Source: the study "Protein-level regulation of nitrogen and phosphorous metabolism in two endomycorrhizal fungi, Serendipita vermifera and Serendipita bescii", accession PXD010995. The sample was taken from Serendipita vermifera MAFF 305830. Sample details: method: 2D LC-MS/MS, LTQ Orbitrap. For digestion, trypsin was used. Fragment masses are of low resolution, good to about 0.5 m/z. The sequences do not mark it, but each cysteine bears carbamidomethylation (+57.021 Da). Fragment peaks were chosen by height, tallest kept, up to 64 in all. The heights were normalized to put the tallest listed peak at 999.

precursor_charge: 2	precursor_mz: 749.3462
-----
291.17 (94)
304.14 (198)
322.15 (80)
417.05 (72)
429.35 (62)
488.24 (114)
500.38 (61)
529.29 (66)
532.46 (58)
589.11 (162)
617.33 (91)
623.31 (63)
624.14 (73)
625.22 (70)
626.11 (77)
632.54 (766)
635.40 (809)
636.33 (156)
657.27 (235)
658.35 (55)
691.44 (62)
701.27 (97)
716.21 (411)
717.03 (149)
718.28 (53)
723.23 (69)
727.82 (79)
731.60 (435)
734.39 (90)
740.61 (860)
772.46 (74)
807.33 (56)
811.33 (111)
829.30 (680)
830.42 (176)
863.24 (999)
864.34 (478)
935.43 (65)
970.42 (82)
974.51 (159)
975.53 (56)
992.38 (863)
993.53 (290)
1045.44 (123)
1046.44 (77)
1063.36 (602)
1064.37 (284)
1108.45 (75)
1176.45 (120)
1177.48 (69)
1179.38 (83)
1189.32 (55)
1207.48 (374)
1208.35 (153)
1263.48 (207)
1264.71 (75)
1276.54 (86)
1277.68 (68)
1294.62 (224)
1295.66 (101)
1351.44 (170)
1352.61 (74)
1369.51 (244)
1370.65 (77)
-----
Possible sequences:
- SFSLAYGDGSTVSGK with a sodium ion in place of a proton (+21.982 Da) (unlocalised), 0.90
From protein: Peptidase A1 domain-containing protein (M408DRAFT_177621, A0A0C2WKB8)
Observed mass: 1496.678 Da
Annotation:
| m/z | ion |
|---|---|
| 291.17 | y3 |
| 304.14 | b3-H2O |
| 322.15 | b3 |
| 417.05 | b4-H2O |
| 488.24 | b5-H2O |
| 532.46 | y11^2 |
| 589.11 | y12^2 |
| 617.33 | y7-H2O |
| 623.31 | y13-H2O^2 |
| 632.54 | y13^2 |
| 635.40 | y7 |
| 636.33 | y7 M+1 |
| 740.61 | p-H2O^2 |
| 772.46 | y8 |
| 811.33 | y9-H2O |
| 829.30 | y9 |
| 830.42 | y9 M+1 |
| 863.24 | b8 |
| 864.34 | b8 M+1 |
| 974.51 | y10-H2O |
| 975.53 | y10-H2O M+1 |
| 992.38 | y10 |
| 993.53 | y10 M+1 |
| 1045.44 | y11-H2O |
| 1063.36 | y11 |
| 1064.37 | y11 M+1 |
| 1108.45 | b11 |
| 1176.45 | y12 |
| 1177.48 | y12 M+1 |
| 1179.38 | a12 |
| 1189.32 | b12-H2O |
| 1207.48 | b12 |
| 1208.35 | b12 M+1 |
| 1263.48 | y13 |
| 1276.54 | b13-H2O |
| 1277.68 | b13-H2O M+1 |
| 1294.62 | b13 |
| 1295.66 | b13 M+1 |
| 1351.44 | b14 |
| 1352.61 | b14 M+1 |